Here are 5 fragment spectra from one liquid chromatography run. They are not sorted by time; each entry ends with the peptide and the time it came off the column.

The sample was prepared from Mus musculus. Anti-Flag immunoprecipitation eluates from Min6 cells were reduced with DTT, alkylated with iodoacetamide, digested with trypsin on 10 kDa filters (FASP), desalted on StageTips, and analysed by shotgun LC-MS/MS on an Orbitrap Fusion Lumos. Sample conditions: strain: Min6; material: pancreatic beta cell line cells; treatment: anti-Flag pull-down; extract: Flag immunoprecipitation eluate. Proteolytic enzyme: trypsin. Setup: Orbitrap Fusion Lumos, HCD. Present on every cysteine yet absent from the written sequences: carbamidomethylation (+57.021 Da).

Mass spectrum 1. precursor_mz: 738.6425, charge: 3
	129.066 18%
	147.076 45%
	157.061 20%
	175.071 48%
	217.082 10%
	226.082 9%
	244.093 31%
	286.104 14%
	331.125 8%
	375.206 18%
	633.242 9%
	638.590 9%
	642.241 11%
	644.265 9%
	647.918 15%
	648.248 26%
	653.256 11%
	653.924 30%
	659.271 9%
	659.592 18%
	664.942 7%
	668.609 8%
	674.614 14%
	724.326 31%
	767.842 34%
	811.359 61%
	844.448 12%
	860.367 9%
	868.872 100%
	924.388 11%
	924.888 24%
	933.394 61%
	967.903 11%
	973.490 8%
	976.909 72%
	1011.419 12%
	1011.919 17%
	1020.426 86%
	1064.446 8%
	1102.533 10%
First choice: SSSSEDSSSEEEEGQRQPMK
ID confidence: near certain, 99%
Assignments: 147.076 is a2, 157.061 is b2-H2O, 175.071 is b2, 217.082 is int(SE), 244.093 is b3-H2O, 331.125 is b4-H2O, 375.206 is y3, 724.326 is y12++, 767.842 is y13++, 811.359 is y14++, 844.448 is y7, 860.367 is y15-NH3++, 868.872 is y15++, 924.388 is y16-H2O++, 924.888 is y16-NH3++, 933.394 is y16++, 967.903 is y17-H2O++, 973.490 is y8, 976.909 is y17++, 1011.419 is y18-H2O++, 1011.919 is y18-NH3++, 1020.426 is y18++, 1102.533 is y9
Eluted at 15.9 min

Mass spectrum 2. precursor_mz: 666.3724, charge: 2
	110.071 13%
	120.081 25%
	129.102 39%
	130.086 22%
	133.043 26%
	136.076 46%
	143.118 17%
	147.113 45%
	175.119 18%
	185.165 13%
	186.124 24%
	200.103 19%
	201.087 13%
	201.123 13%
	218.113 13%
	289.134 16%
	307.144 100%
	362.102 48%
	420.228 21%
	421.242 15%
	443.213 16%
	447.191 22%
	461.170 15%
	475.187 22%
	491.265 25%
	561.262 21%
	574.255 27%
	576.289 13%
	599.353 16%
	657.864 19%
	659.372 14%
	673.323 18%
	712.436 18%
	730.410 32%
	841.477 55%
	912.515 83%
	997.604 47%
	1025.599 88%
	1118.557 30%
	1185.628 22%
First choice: RTLEVLEALCK
ID confidence: near certain, 99%
Assignments: 129.102 is y1-H2O, 130.086 is y1-NH3, 133.043 is C(cam) immonium, 147.113 is y1, 201.087 is int(EA), 289.134 is y2-H2O, 307.144 is y2, 420.228 is y3, 421.242 is b7++, 491.265 is y4, 599.353 is b5, 657.864 is p-NH3++, 712.436 is b6, 841.477 is b7, 912.515 is b8, 997.604 is a9, 1025.599 is b9, 1185.628 is b10
Eluted at 74.2 min

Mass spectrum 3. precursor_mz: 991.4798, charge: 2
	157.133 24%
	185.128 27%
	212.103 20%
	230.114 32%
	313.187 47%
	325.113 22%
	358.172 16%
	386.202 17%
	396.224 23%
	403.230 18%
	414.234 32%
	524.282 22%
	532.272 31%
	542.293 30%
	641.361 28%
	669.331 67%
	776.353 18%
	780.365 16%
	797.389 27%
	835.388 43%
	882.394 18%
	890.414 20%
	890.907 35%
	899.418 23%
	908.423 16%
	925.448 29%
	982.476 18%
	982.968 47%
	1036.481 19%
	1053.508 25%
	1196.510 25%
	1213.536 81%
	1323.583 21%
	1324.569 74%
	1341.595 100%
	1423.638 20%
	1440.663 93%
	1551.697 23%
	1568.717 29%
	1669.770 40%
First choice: ALQTQVQCQQQHEQQK
ID confidence: near certain, 99%
Assignments: 157.133 is a2, 185.128 is b2, 212.103 is int(QT-H2O), 230.114 is int(QT), 313.187 is b3, 358.172 is int(QTQ), 386.202 is y3-NH3, 396.224 is b4-H2O, 403.230 is y3, 414.234 is b4, 524.282 is b5-H2O, 532.272 is y4, 542.293 is b5, 641.361 is b6, 669.331 is y5, 776.353 is y12-NH3++, 780.365 is y6-NH3, 797.389 is y6, 835.388 is y13++, 890.414 is y14-H2O++, 890.907 is y14-NH3++, 899.418 is y14++, 908.423 is y7-NH3, 925.448 is y7, 982.476 is p-H2O++, 982.968 is p-NH3++, 1036.481 is y8-NH3, 1053.508 is y8, 1196.510 is y9-NH3, 1213.536 is y9, 1323.583 is y10-H2O, 1324.569 is y10-NH3, 1341.595 is y10, 1423.638 is y11-NH3, 1440.663 is y11, 1551.697 is y12-NH3, 1568.717 is y12, 1669.770 is y13
Eluted at 17.5 min

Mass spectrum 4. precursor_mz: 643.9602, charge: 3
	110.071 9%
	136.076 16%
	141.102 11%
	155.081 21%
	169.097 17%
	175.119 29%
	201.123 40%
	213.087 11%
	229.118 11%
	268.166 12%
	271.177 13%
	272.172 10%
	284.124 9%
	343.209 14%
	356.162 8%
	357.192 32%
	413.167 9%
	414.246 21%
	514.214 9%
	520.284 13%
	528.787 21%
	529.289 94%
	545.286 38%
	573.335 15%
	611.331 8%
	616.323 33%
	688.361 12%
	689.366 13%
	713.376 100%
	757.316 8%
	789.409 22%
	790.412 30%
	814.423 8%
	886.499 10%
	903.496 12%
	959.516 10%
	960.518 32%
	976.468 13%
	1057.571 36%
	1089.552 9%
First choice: DPAETWGTEETPAMAPAR
ID confidence: near certain, 99%
Assignments: 175.119 is y1, 213.087 is b2, 284.124 is b3, 343.209 is y3, 357.192 is y7++, 413.167 is b4, 414.246 is y4, 514.214 is b5, 545.286 is y5, 616.323 is y6, 713.376 is y7, 757.316 is b7, 814.423 is y8
Likely also present: DIPGLTDTTVPR (2+, m/z 642.84): 229.118 is b2, 272.172 is y2, 573.335 is y5, 688.361 is y6, 789.409 is y7, 959.516 is y9
Eluted at 70.9 min

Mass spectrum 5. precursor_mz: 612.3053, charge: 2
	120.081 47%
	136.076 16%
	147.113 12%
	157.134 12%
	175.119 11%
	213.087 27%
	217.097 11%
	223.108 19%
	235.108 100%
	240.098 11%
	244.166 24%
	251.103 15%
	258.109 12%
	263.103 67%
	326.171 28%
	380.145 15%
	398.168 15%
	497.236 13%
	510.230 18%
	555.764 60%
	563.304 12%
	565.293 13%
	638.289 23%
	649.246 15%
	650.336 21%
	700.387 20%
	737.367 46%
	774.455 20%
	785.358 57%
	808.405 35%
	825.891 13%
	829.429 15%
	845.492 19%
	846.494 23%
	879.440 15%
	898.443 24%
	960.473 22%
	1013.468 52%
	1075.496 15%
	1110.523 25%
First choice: LPDIFQGYDR
ID confidence: near certain, 99%
Assignments: 120.081 is F immonium, 136.076 is Y immonium, 175.119 is y1, 326.171 is b3, 510.230 is y4, 555.764 is y9++, 638.289 is y5, 785.358 is y6, 898.443 is y7, 1013.468 is y8, 1110.523 is y9
Eluted at 90.6 min